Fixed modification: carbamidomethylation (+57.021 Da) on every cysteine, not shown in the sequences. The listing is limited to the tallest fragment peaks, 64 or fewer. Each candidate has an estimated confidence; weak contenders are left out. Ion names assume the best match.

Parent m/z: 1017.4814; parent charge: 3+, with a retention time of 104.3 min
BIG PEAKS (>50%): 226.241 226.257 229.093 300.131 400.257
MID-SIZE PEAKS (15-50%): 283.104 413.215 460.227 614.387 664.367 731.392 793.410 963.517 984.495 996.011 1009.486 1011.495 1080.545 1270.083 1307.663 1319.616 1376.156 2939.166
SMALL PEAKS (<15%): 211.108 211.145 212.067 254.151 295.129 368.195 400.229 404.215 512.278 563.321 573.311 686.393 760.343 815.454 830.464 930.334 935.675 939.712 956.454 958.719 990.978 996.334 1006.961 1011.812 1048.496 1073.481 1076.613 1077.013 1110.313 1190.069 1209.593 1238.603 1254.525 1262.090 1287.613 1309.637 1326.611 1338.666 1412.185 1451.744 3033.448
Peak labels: 400.257 [y(4)] | 563.321 [y(5) +Y] | 664.367 [y(6) +T] | 793.410 [y(7) +E] | 963.517 [y(9) +GL] | 1338.666 [y(12) +DM[+15.9949]L] | 1451.744 [y(13) +I] | 1190.069 [y(21)++] | 1270.083 [y(22)++ +C] | 1319.616 [y(23)++ +V] | 1376.156 [y(24)++ +I] | 229.093 [b(2) +NN] | 300.131 [b(3) +A] | 413.215 [b(4) +I] | 512.278 [b(5) +V] | 956.454 [b(9)] | 1287.613 [y(23)-CH4SO++] | 212.067 [b(2)-NH3] | 283.104 [b(3)-NH3] | 1011.812 [parent-NH3+++] | 254.151 [int PGV]
Peptide candidates:
* NNAIVCNIGHFDN[+0.9840]EIDM[+15.9949]LGLETYPGVK (likely)
* NNAIVCN[+0.9840]IGHFDNEIDM[+15.9949]LGLETYPGVK (long shot)
Same sequence; the site is what is uncertain.
Neutral mass: 3049.422 Da

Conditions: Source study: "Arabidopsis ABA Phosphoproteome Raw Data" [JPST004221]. The sample was sourced from Arabidopsis thaliana. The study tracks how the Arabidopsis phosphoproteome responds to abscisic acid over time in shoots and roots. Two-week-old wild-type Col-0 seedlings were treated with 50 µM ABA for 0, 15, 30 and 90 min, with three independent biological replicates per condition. Proteolysis was carried out with trypsin. Fragmentation: HCD; instrument: Q Exactive.